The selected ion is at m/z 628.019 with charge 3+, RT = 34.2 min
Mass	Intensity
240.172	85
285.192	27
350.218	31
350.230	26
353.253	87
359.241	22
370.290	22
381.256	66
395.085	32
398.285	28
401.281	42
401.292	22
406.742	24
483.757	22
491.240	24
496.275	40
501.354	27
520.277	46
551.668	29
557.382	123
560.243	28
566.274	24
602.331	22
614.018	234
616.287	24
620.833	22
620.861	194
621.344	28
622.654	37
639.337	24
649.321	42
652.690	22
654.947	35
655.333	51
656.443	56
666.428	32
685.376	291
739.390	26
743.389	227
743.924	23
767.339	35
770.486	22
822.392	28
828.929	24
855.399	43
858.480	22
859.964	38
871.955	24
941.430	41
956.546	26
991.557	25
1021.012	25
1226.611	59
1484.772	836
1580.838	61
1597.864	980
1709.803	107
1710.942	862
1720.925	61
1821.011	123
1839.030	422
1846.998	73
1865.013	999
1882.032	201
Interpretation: [+43.0058]-KLLDEGRAGENVGVLLR (0.45); K[+43.0058]LLDEGRAGENVGVLLR (0.40)
The site of the modification is ambiguous.
Observed mass: 1881.035 Da
Peak labels, taking the likeliest candidate:
285.192  b2+
381.256  b3-NH3+
401.292  y3+
483.757  b9-NH3++
496.275  b4-NH3+
557.382  y5+
620.861  y12++
656.443  y6+
685.376  y13++
770.486  y7+
956.546  y9+
1226.611  b11+
1484.772  y14+
1580.838  y15-NH3+
1597.864  y15+
1710.942  y16+

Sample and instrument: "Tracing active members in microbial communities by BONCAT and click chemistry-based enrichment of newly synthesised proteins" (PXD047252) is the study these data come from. Organisms in this study: Saccharomyces cerevisiae and Escherichia coli str. K-12 substr. W3110. Ball-mill lysis, acetone or methanol/chloroform protein extraction, click-chemistry biotin tagging, enrichment on amino acid-blocked streptavidin beads with DTT elution, FASP tryptic digestion; nanoLC timsTOF Pro in PASEF mode. Peptides were generated by digestion with trypsin. The instrument was Bruker Daltonics timsTOF series.